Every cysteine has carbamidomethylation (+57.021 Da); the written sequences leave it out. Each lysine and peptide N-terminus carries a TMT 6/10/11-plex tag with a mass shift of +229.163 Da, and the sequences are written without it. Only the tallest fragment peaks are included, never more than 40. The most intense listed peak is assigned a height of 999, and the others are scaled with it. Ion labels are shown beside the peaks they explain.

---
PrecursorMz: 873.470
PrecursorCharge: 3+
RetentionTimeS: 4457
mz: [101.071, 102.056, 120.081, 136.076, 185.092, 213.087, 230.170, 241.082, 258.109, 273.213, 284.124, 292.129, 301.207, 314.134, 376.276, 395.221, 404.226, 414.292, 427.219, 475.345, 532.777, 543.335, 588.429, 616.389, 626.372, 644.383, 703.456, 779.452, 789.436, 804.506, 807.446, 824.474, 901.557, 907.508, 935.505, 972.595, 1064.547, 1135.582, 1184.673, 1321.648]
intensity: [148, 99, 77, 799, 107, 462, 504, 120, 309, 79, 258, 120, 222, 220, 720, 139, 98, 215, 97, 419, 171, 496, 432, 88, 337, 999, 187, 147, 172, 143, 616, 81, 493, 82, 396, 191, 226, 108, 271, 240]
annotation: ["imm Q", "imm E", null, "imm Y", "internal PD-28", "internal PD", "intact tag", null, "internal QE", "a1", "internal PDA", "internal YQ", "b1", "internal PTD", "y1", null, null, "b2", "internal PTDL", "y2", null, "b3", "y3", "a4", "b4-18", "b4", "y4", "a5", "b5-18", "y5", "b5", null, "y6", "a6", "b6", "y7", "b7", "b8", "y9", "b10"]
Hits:
1) AIETYQEAADLPDAPTDLVK | near certain
Theoretical neutral mass: 2617.3893 Da
Bonds covered: 17 of 19
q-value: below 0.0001
From protein: Aspartyl/asparaginyl beta-hydroxylase (Asph, Q8BSY0)
Organism: Mus musculus
Neutral mass: 2617.388 Da
Order not fixed by the main ion series: A9-D10, P12-D13

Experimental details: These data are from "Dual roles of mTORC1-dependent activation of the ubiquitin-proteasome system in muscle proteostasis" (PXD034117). The specimen is from Mus musculus. The sample: material: skeletal muscle. Proteolysis was carried out with trypsin. Measured on Q Exactive HF.